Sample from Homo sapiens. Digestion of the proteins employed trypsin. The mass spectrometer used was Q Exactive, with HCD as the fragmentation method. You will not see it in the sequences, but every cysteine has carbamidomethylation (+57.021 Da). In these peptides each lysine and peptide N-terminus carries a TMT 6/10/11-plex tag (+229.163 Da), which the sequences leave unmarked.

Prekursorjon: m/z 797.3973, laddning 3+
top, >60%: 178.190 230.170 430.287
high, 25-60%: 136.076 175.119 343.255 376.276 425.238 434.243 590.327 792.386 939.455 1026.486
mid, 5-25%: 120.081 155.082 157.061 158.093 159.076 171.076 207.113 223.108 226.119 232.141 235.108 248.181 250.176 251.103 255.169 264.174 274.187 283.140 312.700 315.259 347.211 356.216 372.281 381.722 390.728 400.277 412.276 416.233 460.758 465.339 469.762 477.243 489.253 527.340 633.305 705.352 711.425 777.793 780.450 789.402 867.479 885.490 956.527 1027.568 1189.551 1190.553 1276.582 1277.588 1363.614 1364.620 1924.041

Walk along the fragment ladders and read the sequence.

Precursor record: m/z 797.3973 | charge 3+ | neutral mass 2389.170 Da.

The y-ion series, read from the C-terminus, with a start of 19.018 (water plus a proton):
y1 175.119: +156.101 = R
y? 477.243: +302.124 = an unassigned stretch
y? 590.327: +113.084 = L/I
y? 705.352: +115.025 = D
y? 792.386: +87.034 = S
y? 939.455: +147.069 = F
y? 1026.486: +87.031 = S
y? 1189.551: +163.065 = Y
y? 1276.582: +87.031 = S
y? 1363.614: +87.032 = S
Whole peptide (MH+) minus the last y ion: 1026.56 = an unassigned stretch

b ladder as read from the N-terminus, with a proton (1.007) as the base:
b1 343.255: +342.248 = L/I with the terminal +229.16
b2 430.287: +87.032 = S
b3 527.340: +97.053 = P
b5 711.425: +184.085 = tentatively P + S, order unknown
b7 885.490: +174.065 = maybe S + S
b8 956.527: +71.037 = A
b9 1027.568: +71.041 = A

What the steps support is LSP[184.085 Da][174.065 Da]AASSYSFSDL[302.124 Da]R; they leave the rest open. Any L could be I.

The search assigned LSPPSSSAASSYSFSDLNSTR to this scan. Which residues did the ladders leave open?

184.085 Da is PS, whose residues add up to 184.085.
174.065 Da is SS, whose residues add up to 174.064.
302.124 Da is NST, whose residues add up to 302.123.
The peptide's calculated mass is 2389.160 Da.

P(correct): 99%
Explained peaks:
120.08  immonium F
136.08  immonium Y
158.09  y1-NH3
159.08  SA internal
175.12  y1
207.11  SF-CO internal
223.11  SY-CO internal
230.17  whole tag
235.11  SF internal
251.10  SY internal
315.26  a1
343.26  b1
412.28  b2-H2O
430.29  b2
477.24  y4
527.34  b3
590.33  y5
705.35  y6
711.43  b5
780.45  b6-H2O
792.39  y7
867.48  b7-H2O
885.49  b7
939.46  y8
956.53  b8
1026.49  y9
1027.57  b9
1189.55  y10
1276.58  y11
1277.59  y11 isotope
1363.61  y12
1364.62  y12 isotope